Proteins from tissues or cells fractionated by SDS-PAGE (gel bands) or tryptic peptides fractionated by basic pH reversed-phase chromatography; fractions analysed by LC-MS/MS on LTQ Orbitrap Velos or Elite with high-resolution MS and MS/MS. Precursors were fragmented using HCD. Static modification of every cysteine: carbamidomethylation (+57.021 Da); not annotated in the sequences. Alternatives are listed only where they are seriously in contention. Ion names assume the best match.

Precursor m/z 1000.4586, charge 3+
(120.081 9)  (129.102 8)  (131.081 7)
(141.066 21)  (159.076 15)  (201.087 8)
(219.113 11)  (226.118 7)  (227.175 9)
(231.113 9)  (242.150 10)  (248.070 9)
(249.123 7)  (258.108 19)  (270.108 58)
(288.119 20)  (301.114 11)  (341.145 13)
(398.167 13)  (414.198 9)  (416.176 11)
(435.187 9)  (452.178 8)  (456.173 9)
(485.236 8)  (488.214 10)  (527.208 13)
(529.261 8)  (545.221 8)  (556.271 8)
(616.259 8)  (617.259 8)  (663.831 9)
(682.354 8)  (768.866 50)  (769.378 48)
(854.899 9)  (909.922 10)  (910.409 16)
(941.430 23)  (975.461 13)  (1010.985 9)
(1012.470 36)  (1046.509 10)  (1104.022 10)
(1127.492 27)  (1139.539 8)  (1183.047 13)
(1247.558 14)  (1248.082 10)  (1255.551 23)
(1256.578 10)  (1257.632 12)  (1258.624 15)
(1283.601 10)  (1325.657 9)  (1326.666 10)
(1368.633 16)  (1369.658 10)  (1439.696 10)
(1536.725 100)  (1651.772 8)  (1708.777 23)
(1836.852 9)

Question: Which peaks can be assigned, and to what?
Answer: [(682.354, "y5"), (769.378, "y6 +S"), (941.430, "y8 +GD"), (1012.470, "y9 +A"), (1127.492, "y10 +D"), (1255.551, "y11 +Q"), (1368.633, "y12 +L"), (1439.696, "y13 +A"), (1536.725, "y14 +P"), (768.866, "y14 2+"), (1651.772, "y15 +D"), (1708.777, "y16 +G"), (854.899, "y16 2+"), (1836.852, "y17 +Q"), (975.461, "y18 2+ +L"), (1010.985, "y19 2+ +A"), (1046.509, "y20 2+ +A"), (1104.022, "y21 2+ +D"), (1139.539, "y22 2+ +A"), (1183.047, "y23 2+ +S"), (1247.558, "y24 2+ +E"), (159.076, "b2 +GT"), (288.119, "b3 +E"), (435.187, "b4 +F"), (909.922, "y17-H2O 2+"), (910.409, "y17-NH3 2+"), (141.066, "b2-H2O"), (270.108, "b3-H2O"), (488.214, "b5-H2O"), (617.259, "b6-H2O"), (131.081, "a2"), (201.087, "AE internal"), (219.113, "FA internal"), (242.150, "LQ internal"), (258.108, "ADA internal"), (301.114, "QGD internal"), (341.145, "GDPA internal"), (398.167, "QGDP internal"), (414.198, "LQGD internal"), (120.081, "Imm-F")]

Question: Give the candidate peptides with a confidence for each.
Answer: GTEFAESADAALQGDPALQDAGDSSRKEY
Confidence: almost certain, 99%